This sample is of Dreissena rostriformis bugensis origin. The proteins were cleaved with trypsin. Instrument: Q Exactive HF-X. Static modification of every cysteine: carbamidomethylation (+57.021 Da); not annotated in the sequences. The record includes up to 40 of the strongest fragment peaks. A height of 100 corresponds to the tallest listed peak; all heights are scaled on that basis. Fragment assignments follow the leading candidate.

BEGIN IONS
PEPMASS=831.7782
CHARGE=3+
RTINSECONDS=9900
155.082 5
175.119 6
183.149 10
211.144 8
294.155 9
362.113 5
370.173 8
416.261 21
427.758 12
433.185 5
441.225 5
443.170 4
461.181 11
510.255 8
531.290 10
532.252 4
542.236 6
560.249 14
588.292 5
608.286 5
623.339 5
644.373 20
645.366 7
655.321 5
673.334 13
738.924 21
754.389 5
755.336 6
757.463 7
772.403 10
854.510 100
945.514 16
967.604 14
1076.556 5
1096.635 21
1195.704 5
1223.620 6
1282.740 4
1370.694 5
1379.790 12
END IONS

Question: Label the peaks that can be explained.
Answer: y8+ (854.51), y14++ (738.92), y10+ (1096.64), y4+ (416.26), y6+ (644.37), b6+ (560.25), b7+ (673.33), y8++ (427.76), y13+ (1379.79), b5+ (461.18), int(LP-CO) (183.15), y5+ (531.29), b8+ (772.40), int(PPSVE) (510.26), int(LP) (211.14), y7+ (757.46), y1+ (175.12), b6-H2O+ (542.24), b4+ (362.11), b7-H2O+ (655.32), int(GP) (155.08), y11+ (1195.70), b8-H2O+ (754.39), a5+ (433.19), int(PPSVEL) (623.34), a6+ (532.25), y12+ (1282.74), b5-H2O+ (443.17)

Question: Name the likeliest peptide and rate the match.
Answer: SGGCVVLVGMGPPSVELPIIDAAVR
Estimated confidence: secure
Also possible: -